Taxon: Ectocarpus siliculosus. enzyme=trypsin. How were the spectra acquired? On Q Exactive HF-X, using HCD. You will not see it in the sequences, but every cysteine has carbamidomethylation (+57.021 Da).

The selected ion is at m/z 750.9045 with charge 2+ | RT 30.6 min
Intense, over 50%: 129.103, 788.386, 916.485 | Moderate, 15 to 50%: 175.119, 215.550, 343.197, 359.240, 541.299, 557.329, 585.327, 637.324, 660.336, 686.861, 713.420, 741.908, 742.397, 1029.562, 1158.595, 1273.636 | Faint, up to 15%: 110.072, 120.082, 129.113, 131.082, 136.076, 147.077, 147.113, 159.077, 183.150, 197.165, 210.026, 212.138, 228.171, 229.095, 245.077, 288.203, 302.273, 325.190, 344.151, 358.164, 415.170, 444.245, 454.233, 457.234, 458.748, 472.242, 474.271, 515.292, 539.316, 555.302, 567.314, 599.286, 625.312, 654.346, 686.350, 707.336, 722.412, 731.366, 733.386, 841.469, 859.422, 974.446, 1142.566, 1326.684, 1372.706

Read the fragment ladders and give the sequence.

Precursor m/z = 750.9045, charge = 2+, neutral mass = 1499.794 Da.

Beginning at water plus a proton (19.018), read the y ions from the C-terminus:
y1 175.119: +156.101 = R
y2 288.203: +113.084 = L/I
y3 359.240: +71.037 = A
y4 474.271: +115.031 = D
y? 660.336: +186.065 = perhaps W, or A + D, or E + G (order unknown)
y? 731.366: +71.030 = A
y? 788.386: +57.020 = G
y? 916.485: +128.099 = K
y? 1029.562: +113.077 = L/I
y? 1158.595: +129.033 = E
y? 1273.636: +115.041 = D
y? 1372.706: +99.070 = V
Spacing between the final y ion and MH+: 128.10 = K

From a start of one proton (1.007), the b ions read from the N-terminal end:
b2 228.171: +227.164 = perhaps K + V (order unknown)
b3 343.197: +115.026 = D
b4 472.242: +129.045 = E
b5 585.327: +113.085 = L/I
b6 713.420: +128.093 = K
b? 841.469: +128.049 = perhaps Q, or A + G (order unknown)
b? 1142.566: +301.097 = perhaps D + W (order unknown)
b? 1326.684: +184.118 = perhaps A + L/I (order unknown)
What is left from the last b ion to MH+ less water: 156.11 = R

That gives KVDELKGA[186.065 Da]DALR; these steps do not settle the rest. Any L could be I.

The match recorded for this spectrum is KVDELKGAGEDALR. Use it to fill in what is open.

186.065: GE, 186.064 by calculation
Its calculated mass is 1499.794 Da, and the precursor gives 1499.794.

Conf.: 0.99
Interpreted peaks: 129.113: immonium R; 175.119: y1+; 228.171: b2+; 245.077: internal-DE; 288.203: y2+; 325.190: b3-H2O+; 343.197: b3+; 358.164: internal-DEL; 359.240: y3+; 444.245: a4+; 454.233: b4-H2O+; 457.234: y4-NH3+; 458.748: y9++; 472.242: b4+; 474.271: y4+; 515.292: y10++; 557.329: a5+; 567.314: b5-H2O+; 585.327: b5+; 637.324: y12++; 660.336: y6+; 686.861: y13++; 713.420: b6+; 731.366: y7+; 741.908: precursor-H2O++; 742.397: precursor-NH3++; 788.386: y8+; 841.469: b8+; 916.485: y9+; 1029.562: y10+; 1142.566: b11+; 1158.595: y11+; 1273.636: y12+; 1326.684: b13+; 1372.706: y13+